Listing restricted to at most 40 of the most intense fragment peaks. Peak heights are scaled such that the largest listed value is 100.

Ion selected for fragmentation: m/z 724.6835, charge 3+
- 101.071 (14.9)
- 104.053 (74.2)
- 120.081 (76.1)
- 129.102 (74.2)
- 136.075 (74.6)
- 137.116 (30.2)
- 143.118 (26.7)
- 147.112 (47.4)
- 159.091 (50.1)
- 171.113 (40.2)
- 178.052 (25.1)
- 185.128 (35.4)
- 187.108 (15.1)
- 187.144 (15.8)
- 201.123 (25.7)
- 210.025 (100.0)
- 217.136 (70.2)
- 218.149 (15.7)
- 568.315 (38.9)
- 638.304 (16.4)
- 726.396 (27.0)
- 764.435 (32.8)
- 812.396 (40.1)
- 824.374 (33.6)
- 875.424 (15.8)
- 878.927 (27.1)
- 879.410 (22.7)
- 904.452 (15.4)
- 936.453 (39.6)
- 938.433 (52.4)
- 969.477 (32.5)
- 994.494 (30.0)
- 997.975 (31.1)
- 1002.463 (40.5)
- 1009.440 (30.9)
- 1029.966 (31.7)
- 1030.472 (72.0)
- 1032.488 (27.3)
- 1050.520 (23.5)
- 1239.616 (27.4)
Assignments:
y1 147.11
y2 218.15
y5 638.30
y6 824.37
y7 938.43
y8 1009.44
y18^2+ 1029.97
b2 171.11
b10 1050.52
y1-H2O 129.10
y2-NH3 201.12
y18-CH4SO^2+ 997.98
b10-H2O 1032.49
a2 143.12
imm M 104.05
imm Y 136.08
imm W 159.09
y18^2+ isotope 1030.47
Peptide: LGMDGYRGISLANWM[+15.9949]C[+57.0215]LAK
Conf.: 99%
Other possibilities: none
Modified residues: oxidation on M15 and carbamidomethylation on C16
Calculated mass: 2171.0326 Da
Precursor error: -1.8 ppm
Intensity explained: 49%
Backbone bonds with an ion: 9 of 18
Protein: Lysozyme C (LYZ, P61626)
Protein's organism: Homo sapiens

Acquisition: The sample was sourced from Homo sapiens. Sample conditions: material: UPS1 protein standard spike-in; dose: 300 fmol UPS1; method: Q Exactive shotgun LC-MS/MS. Digestion was done with trypsin. Ions fragmented via HCD.